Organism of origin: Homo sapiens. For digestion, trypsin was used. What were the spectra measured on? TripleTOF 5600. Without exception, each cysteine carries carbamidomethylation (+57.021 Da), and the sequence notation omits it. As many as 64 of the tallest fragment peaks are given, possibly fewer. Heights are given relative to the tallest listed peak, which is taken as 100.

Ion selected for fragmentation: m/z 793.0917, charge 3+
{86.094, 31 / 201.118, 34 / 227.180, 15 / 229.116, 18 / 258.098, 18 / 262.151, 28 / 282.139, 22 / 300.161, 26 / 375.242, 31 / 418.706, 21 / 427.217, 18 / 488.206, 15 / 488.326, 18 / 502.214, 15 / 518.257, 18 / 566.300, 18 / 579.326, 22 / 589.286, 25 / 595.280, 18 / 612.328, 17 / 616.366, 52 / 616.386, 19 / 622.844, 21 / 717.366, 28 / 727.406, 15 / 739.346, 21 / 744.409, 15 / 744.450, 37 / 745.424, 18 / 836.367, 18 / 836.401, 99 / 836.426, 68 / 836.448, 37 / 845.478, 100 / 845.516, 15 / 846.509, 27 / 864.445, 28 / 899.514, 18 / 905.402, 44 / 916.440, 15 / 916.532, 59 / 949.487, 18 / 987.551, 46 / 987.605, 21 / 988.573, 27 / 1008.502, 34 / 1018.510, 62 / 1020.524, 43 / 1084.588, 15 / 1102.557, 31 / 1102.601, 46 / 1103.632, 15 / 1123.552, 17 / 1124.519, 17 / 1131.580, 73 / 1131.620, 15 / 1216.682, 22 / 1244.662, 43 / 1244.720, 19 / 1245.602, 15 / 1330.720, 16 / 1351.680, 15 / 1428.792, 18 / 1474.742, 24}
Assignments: 579.33 [y4], 739.35 [y5], 836.40 [y6], 418.71 [y6^2+], 949.49 [y7], 1020.52 [y8], 595.28 [b6], 905.40 [b8], 1018.51 [b9], 1131.58 [b10], 566.30 [b10^2+], 1244.66 [b11], 622.84 [b11^2+], 1428.79 [b13], 86.09 [imm(L/I)]
Putative peptide: LASADHFYLLLLAIPCYQLR 0.99
Modified residues: only the fixed ones
Error: -5.5 ppm
Matched intensity: 30%
Backbone bonds with an ion: 10 of 19
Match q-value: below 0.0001
Source protein: Inverted formin-2 (INF2, Q27J81)
Observed mass: 2376.253 Da